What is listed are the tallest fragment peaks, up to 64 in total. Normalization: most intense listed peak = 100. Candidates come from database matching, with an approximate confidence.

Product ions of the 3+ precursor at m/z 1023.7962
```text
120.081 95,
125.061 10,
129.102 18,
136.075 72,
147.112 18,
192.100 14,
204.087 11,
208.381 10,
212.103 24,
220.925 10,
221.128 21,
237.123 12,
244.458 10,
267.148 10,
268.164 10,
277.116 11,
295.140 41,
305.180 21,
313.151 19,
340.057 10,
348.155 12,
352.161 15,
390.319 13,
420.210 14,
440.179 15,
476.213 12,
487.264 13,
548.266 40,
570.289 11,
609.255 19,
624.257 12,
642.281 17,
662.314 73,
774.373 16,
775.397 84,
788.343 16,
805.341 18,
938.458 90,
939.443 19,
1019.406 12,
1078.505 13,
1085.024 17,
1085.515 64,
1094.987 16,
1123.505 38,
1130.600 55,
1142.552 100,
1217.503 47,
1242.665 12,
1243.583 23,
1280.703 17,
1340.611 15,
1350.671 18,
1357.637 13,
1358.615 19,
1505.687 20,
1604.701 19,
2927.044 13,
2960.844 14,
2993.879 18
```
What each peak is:
y1 147.112
y3 305.180
y4 420.210
y6 548.266
y7 662.314
y8 775.397
y9 938.458
y10 1085.515
y11 1142.552
y12 1243.583
y13 1357.637
y15 1604.701
b5 642.281
b6 805.341
y1-H2O 129.102
y13-NH3 1340.611
y21-H2O++ 1123.505
b3-H2O 348.155
b5-H2O 624.257
a2 237.123
int(PN) 212.103
int(FE) 277.116
int(PNT-H2O) 295.140
int(PNT) 313.151
int(FEY) 440.179
int(YPNT) 476.213
imm. F 120.081
imm. Y 136.075
Proposed sequence: YTTFEYPNTISFSC[Carbamidomethyl]NTGFYLNGADSAK picked at isotope +1 - high, 90%
Modifications: carbamidomethylation on C14
Protein match: Beta-2-glycoprotein 1 (APOH, P02749)
Organism: Homo sapiens
Neutral mass: 3068.367 Da (M+1 peak)
Order not shown by the fragments: Y1-E5, P7-F12, S13-C14, G22-A23, S25-A26

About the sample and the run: The sample originates from Homo sapiens. Recorded for this sample: fraction: 04. Proteins were subjected to digestion with trypsin. Dissociation method: HCD.